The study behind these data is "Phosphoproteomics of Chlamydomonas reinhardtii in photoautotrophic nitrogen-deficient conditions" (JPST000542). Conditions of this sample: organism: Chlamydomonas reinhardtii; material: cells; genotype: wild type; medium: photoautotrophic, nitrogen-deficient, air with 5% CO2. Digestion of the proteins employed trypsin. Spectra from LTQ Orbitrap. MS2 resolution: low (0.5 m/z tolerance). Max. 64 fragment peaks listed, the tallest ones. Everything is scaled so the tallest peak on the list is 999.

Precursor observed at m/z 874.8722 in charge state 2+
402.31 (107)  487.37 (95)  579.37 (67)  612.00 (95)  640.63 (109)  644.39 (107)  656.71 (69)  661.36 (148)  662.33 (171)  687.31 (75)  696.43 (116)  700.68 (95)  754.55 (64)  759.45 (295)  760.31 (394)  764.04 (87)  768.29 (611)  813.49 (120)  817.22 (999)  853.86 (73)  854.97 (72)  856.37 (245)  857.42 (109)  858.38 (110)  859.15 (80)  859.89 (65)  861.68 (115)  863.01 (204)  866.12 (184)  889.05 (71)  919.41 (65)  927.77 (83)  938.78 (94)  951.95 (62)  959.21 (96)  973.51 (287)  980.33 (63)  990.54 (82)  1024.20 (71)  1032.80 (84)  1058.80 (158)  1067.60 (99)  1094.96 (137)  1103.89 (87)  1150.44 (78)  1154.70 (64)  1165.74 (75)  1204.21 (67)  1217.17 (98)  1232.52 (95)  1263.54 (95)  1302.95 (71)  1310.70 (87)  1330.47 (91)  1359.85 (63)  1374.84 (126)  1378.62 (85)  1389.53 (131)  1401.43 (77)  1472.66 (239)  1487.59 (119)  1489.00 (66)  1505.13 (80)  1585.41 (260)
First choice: QLES[+79.9663]GT[+79.9663]VDDELAALK (confidence 99%)
PTMs: phosphorylation on S4 and phosphorylation on T6
Formula: C67H115N17O33P2
Calculated monoisotopic mass: 1747.7318 Da
Precursor error: -1.1 ppm
Bonds covered: 7 of 14
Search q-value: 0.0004
Measured neutral mass: 1747.730 Da
Residues whose order the peaks leave open: Q1-L2, S4-G5, V7-D8, E10-L11, A12-K15
Interpreted peaks:
y(4): 402.31
y(6): 644.39
y(7): 759.45
y(9): 973.51
y(9)^2: 487.37
y(10): 1154.70
y(12): 1378.62
y(13)^2: 754.55
b(8): 990.54
y(8)-18: 856.37
b(7)-17: 858.38
b(11)-17: 1330.47
b(12)-17: 1401.43
b(13)-17: 1472.66
parent-18^2: 866.12
y(8)-18+i: 857.42